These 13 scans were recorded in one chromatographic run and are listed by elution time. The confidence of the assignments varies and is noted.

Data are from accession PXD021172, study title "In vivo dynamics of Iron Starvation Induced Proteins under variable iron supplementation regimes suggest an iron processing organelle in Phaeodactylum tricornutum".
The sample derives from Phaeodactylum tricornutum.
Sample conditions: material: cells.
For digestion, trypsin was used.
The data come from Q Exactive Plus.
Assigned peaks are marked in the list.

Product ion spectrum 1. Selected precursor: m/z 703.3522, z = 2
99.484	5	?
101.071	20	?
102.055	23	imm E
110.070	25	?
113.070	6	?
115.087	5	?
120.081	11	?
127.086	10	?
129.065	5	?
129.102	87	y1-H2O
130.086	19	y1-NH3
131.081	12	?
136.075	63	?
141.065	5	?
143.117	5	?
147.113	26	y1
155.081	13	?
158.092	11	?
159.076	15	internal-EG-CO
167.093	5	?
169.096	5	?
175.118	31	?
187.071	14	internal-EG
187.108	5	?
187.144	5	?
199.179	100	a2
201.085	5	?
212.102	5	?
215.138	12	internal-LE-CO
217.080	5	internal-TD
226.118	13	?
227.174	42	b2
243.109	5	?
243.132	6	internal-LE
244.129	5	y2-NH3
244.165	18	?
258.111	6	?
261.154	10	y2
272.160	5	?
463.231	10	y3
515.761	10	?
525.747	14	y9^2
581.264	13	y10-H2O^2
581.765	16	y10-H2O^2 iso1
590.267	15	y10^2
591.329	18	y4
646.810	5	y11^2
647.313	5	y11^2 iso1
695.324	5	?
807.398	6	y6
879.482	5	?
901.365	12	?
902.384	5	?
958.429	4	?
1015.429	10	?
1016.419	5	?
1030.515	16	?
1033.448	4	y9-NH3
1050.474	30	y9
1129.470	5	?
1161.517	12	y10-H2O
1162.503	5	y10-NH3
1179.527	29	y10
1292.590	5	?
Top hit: LLEGGETDKW(ox)NK
Confidence: very likely, 90%
Close rivals: nothing close
PTMs: oxidation on W10
Theoretical neutral mass: 1404.6885 Da
Share of listed intensity explained: 59%
Taxon: Phaeodactylum tricornutum

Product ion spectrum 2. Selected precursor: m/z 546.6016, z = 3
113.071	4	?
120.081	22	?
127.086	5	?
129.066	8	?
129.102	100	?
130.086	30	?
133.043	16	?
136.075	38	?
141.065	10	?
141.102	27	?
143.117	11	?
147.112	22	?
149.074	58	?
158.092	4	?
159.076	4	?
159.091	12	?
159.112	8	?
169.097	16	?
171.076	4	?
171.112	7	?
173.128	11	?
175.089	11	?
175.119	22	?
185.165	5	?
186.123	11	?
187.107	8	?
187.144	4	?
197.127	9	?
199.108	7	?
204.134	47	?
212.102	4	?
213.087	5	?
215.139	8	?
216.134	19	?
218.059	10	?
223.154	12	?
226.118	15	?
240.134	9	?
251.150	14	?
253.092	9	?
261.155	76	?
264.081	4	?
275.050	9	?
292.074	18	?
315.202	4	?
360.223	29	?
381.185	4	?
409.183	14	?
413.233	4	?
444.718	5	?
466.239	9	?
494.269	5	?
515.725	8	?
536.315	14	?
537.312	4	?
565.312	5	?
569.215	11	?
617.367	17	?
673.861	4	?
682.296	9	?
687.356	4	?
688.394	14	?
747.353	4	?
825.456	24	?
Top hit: unassigned

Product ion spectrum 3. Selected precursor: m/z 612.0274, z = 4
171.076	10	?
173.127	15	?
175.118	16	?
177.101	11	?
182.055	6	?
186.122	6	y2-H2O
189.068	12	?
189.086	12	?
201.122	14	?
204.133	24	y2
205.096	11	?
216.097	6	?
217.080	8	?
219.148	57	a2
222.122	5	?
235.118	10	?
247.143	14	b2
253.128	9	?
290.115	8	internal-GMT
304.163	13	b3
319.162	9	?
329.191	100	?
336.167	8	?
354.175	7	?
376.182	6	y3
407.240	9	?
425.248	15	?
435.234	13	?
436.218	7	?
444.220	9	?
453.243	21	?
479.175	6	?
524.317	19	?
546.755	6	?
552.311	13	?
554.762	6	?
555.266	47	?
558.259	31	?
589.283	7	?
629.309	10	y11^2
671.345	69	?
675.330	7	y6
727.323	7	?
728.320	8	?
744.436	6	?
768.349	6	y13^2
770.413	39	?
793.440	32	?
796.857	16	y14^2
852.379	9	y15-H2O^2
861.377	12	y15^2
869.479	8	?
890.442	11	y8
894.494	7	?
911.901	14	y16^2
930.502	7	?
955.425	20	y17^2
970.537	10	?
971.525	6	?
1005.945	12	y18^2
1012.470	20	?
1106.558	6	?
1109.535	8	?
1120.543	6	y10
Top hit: VFGMTSTEGYDHTESKAEVD(cam)GK
Confidence: toss-up, 45%
Close rivals: VFGMTSTEGYDHTESKAE(cam)VDGK - long shot, 25%
These differ only in where the modification sits.

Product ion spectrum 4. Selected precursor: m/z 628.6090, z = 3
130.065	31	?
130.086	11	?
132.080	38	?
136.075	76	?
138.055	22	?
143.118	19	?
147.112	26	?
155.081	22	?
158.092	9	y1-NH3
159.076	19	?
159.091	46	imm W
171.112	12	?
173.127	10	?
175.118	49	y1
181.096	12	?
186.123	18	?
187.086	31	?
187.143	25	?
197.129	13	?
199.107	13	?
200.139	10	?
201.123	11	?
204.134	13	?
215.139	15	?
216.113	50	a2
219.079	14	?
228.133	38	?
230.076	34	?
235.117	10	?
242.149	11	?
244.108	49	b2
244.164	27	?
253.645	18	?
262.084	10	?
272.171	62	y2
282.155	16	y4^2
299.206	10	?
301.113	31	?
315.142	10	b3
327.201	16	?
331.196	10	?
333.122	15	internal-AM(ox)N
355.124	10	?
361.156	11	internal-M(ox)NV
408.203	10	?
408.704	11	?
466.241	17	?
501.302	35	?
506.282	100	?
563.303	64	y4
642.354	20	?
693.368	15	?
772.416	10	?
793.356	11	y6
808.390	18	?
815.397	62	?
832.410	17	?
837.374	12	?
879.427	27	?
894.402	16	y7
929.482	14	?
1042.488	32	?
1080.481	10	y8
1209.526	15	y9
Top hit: GWAM(ox)NVEWTDDPH(cam)PR
Confidence: toss-up, 40%
Close rivals: GWAM(ox)NVEWTD(cam)DPHPR - long shot, 15%; GWAM(ox)NVEWTDD(cam)PHPR - long shot, 15%
These differ only in where the modification sits.

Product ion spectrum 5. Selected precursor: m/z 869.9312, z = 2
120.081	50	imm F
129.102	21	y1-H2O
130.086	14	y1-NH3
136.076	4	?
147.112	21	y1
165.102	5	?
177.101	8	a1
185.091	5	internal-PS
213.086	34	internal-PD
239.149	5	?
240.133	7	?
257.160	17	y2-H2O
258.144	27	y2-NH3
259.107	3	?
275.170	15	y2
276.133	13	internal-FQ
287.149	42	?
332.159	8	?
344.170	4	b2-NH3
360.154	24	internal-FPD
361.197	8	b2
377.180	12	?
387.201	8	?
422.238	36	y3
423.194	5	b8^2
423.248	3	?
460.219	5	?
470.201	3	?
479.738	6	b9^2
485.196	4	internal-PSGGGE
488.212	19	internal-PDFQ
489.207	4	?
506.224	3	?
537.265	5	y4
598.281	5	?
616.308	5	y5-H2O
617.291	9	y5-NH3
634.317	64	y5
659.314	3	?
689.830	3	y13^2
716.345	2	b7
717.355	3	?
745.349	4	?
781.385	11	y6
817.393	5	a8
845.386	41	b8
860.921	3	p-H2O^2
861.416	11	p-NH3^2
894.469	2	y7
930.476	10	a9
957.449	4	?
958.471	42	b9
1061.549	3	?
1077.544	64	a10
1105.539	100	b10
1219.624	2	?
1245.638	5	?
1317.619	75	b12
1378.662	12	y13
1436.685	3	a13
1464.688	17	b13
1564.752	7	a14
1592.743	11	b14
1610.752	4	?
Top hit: (cam)-FRPSGGGELFPDFQK
Confidence: toss-up, 60%
Close rivals: nothing close

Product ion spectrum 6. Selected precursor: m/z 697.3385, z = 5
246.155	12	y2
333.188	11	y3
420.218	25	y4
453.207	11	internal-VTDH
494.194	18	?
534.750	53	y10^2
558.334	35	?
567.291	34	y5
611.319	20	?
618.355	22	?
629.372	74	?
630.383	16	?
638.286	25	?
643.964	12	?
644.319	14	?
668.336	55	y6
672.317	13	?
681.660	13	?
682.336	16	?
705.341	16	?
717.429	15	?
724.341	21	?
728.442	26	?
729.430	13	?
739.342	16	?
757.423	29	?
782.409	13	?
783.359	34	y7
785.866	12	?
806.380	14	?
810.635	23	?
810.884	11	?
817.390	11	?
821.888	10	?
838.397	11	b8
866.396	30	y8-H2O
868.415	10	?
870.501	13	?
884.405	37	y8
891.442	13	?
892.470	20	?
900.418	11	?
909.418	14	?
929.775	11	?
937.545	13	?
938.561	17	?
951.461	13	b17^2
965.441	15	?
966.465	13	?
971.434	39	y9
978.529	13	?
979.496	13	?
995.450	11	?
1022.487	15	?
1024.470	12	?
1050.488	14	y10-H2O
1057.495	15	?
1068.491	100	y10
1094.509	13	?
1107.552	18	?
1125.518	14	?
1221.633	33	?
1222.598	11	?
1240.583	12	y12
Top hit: TVVTDHNAIDLDQAKIEDLLATPSTDTFSSAR with a calcium ion in place of two protons (+37.947 Da); the site is not settled
Confidence: toss-up, 40%
Close rivals: nothing close

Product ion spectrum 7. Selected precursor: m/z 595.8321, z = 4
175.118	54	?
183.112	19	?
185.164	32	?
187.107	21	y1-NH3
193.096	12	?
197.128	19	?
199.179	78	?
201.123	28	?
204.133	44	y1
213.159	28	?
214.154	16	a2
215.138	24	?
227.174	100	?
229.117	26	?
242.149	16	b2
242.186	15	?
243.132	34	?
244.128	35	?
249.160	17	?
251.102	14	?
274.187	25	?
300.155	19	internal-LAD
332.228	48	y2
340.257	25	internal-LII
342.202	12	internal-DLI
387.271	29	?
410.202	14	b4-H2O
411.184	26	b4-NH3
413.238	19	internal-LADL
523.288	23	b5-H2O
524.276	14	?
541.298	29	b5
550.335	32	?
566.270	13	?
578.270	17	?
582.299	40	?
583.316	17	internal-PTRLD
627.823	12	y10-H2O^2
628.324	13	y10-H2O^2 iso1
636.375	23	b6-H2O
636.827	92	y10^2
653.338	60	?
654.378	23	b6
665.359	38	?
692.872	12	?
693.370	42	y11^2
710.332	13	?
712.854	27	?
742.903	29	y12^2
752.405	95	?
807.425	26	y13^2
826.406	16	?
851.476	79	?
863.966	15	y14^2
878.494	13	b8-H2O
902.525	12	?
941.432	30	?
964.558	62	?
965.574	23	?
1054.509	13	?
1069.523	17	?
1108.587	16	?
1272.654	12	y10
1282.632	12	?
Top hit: QLADLIIEVLPTRLDQDDKK(cam)
Confidence: long shot, 30%
Close rivals: QLADLIIEVLPTRLDQDDK(cam)K - long shot, 5%
These differ only in where the modification sits.

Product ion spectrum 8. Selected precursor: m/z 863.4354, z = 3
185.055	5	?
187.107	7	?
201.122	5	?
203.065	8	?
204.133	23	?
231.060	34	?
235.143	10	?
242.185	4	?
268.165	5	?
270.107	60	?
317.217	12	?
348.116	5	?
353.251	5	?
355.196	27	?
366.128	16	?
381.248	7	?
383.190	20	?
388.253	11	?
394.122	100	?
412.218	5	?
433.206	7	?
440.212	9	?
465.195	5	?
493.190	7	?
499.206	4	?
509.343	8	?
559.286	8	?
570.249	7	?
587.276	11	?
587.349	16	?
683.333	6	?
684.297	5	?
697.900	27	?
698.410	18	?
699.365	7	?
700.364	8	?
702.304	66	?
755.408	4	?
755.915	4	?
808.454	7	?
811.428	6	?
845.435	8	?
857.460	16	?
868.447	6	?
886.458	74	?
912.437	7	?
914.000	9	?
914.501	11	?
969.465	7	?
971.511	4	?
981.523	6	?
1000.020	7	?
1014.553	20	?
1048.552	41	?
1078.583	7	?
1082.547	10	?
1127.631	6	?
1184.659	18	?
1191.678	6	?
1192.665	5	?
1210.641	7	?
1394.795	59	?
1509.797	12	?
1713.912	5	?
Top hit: unassigned

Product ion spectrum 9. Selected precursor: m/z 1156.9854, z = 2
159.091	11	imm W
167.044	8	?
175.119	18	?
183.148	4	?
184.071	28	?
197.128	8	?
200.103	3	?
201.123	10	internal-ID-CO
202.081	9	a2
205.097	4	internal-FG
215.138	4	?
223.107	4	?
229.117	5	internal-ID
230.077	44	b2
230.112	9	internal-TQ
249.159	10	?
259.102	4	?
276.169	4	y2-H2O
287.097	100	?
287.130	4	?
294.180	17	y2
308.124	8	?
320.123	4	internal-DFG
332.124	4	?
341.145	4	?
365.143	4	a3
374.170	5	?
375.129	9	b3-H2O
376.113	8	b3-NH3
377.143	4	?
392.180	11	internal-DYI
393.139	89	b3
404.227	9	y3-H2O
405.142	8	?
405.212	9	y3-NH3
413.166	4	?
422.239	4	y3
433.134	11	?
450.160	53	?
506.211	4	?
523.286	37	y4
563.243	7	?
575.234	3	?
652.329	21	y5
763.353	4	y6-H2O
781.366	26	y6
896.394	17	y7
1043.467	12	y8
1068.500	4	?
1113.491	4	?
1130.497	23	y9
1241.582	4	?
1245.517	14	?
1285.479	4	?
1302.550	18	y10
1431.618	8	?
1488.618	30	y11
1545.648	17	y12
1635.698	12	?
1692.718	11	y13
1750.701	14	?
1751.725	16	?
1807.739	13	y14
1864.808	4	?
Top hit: NDYIDFGWD(cam)SFDEETQFK
Confidence: long shot, 35%
Close rivals: (cam)-NDYIDFGWDSFDEETQFK - long shot, 20%; NDYID(cam)FGWDSFDEETQFK - long shot, 5%
These differ only in where the modification sits.

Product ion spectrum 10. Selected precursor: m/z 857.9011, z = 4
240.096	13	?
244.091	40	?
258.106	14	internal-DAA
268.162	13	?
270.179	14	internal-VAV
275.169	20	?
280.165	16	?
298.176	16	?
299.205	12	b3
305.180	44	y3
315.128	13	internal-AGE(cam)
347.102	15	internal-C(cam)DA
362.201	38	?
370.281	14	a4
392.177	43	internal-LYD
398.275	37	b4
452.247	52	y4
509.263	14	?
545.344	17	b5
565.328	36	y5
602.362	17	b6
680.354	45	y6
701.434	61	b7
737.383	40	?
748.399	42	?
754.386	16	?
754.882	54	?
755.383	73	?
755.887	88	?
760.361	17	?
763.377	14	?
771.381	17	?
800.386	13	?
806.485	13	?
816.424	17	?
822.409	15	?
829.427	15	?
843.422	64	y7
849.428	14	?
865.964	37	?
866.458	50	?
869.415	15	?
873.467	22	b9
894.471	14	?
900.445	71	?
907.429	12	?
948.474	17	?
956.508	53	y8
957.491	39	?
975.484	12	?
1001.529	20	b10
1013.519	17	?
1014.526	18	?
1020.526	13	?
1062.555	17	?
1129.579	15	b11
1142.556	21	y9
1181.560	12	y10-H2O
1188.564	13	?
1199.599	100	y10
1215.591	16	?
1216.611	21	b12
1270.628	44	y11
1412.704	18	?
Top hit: KVAVFGVGDQQSYGDNFC(cam)DAAGE(cam)LYDLFSAK
Confidence: toss-up, 50%
Close rivals: KVAVFGVGDQQSYGDNFC(cam)DAAGELYD(cam)LFSAK - long shot, 15%
These differ only in where the modification sits.

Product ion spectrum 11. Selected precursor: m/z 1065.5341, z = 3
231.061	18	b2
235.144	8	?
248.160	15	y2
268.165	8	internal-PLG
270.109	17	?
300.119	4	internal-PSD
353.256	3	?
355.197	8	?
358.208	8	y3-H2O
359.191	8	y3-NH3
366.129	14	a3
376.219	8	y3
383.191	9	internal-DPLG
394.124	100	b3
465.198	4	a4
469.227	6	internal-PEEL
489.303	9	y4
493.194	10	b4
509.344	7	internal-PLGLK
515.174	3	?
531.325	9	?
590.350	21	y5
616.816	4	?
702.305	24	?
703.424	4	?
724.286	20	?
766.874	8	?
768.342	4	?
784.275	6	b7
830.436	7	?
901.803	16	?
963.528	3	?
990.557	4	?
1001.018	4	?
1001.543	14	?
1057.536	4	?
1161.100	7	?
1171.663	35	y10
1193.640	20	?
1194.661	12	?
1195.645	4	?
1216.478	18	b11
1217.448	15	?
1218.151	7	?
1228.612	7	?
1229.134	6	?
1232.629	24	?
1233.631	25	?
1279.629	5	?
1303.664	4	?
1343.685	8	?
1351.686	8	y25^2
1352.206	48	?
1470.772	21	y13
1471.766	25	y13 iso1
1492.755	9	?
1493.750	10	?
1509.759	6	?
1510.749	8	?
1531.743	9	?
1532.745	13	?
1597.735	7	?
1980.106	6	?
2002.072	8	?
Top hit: DDYVPGDLGFDPLGLKPSDPEELITLQTK plus a sodium ion in place of a proton (+21.982 Da), site not determined
Confidence: toss-up, 40%
Close rivals: nothing close

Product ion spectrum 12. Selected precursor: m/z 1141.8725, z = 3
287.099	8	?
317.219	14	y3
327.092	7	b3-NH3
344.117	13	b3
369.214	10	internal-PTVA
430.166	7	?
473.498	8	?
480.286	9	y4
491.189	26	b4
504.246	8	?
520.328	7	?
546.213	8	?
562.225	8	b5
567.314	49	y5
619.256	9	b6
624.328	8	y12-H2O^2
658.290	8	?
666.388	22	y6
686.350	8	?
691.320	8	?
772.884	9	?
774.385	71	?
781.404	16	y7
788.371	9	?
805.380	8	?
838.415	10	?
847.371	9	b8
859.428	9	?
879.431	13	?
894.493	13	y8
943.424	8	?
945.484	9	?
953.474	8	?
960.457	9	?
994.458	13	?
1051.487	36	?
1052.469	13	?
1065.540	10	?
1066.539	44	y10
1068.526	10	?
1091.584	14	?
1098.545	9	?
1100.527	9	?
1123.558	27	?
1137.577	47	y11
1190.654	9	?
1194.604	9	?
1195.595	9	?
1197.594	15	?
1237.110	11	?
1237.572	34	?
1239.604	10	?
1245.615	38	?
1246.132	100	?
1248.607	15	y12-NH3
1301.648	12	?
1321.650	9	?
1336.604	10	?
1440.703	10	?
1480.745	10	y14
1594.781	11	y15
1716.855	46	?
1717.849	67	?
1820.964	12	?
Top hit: (cam)-DGNFAGLDGLEPTVAWENSQQAGDLDVSYGIK
Confidence: long shot, 20%
Close rivals: D(cam)GNFAGLDGLEPTVAWENSQQAGDLDVSYGIK - long shot, 15%
These differ only in where the modification sits.

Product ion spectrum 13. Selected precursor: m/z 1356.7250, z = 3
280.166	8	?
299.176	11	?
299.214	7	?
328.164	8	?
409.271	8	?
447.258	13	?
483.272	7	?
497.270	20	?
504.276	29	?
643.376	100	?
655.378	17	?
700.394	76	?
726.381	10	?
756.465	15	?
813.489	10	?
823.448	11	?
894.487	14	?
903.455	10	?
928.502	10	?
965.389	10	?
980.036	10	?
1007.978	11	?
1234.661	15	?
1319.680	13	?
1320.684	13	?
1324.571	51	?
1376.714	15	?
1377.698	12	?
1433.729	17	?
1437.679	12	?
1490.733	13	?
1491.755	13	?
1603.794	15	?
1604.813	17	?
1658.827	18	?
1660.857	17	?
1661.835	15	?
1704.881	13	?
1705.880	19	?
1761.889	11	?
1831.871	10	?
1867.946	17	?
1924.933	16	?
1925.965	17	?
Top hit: no peptide assigned